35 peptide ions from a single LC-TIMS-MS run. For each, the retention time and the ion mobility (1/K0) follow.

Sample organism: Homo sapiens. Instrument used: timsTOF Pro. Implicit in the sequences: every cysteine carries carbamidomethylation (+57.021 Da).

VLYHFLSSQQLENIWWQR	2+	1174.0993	86.4	1.260
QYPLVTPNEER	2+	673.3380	41.2	0.963
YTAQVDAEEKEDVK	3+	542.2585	27.2	0.837
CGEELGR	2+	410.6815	13.7	0.780
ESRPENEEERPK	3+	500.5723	2.5	0.796
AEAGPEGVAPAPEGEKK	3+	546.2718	25.3	0.871
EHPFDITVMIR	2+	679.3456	67.4	0.982
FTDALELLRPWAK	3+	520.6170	81.4	0.881
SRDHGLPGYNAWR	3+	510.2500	34.8	0.836
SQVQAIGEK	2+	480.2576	18.8	0.806
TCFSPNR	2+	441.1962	18.8	0.760
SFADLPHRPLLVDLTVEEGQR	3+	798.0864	72.0	0.952
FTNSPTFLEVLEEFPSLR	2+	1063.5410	107.0	1.207
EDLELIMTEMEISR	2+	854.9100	88.0	1.089
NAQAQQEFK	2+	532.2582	14.8	0.862
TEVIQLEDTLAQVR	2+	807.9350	73.3	1.092
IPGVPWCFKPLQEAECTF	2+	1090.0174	95.6	1.202
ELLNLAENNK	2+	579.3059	44.9	0.926
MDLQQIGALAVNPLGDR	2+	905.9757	88.5	1.147
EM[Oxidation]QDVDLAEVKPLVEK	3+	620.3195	54.9	0.951
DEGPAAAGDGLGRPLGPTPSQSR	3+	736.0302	44.2	0.903
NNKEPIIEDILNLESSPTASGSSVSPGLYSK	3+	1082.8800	88.0	1.096
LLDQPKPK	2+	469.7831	18.9	0.854
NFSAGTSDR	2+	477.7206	15.8	0.827
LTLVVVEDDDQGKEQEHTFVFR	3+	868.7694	66.6	1.062
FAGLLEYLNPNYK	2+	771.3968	85.3	1.032
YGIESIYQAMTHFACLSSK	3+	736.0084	98.5	0.892
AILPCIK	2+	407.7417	47.3	0.768
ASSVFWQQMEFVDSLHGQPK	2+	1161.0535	78.7	1.313
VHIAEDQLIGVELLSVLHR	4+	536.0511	89.2	0.844
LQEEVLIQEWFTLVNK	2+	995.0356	105.4	1.188
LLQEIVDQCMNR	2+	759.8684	58.5	1.041
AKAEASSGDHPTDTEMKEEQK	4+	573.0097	15.3	0.862
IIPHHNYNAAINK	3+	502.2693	23.2	0.840
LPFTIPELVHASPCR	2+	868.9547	75.4	1.168